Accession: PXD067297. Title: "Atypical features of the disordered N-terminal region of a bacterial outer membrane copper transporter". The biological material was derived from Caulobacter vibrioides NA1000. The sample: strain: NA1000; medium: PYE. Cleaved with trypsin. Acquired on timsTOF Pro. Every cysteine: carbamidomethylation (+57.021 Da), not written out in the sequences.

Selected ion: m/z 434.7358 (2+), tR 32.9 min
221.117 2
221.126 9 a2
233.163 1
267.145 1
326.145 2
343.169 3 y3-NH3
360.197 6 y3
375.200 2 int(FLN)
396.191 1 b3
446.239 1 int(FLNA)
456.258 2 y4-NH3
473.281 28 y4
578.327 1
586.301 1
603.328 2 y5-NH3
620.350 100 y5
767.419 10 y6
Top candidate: TFFLNAR (confidence 99%)
Monoisotopic mass: 867.4603 Da
Mass error: -3.7 ppm
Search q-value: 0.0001
Taxon: Caulobacter vibrioides
Stretches of unproven order: N5-R7